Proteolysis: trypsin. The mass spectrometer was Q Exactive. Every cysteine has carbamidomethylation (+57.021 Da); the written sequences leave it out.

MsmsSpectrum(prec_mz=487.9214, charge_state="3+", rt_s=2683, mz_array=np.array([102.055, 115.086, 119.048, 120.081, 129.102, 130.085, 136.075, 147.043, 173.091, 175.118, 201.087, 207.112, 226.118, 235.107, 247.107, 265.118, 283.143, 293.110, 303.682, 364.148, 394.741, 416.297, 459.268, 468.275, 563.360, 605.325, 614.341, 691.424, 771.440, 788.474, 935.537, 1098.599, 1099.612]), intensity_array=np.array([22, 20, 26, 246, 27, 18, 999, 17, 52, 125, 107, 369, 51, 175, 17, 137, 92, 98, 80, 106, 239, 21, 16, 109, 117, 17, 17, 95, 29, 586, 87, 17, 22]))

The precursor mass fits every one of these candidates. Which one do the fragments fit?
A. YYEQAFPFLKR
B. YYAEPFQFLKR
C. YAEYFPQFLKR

C fits best. Matches among the b and y ions: 3 for A, 6 for B and 11 for C.

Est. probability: 99%
Assignments: 175.118 = y1 | 416.297 = y3 | 563.360 = y4 | 691.424 = y5 | 788.474 = y6 | 394.741 = y6^2 | 935.537 = y7 | 468.275 = y7^2 | 1098.599 = y8 | 235.107 = b2 | 364.148 = b3 | 771.440 = y6-17 | 605.325 = y9-18^2 | 207.112 = a2 | 173.091 = int AE-28 | 201.087 = int AE | 226.118 = int PQ | 265.118 = int EY-28 | 293.110 = int EY | 102.055 = imm(E) | 120.081 = imm(F) | 136.075 = imm(Y) | 1099.612 = y8 M+1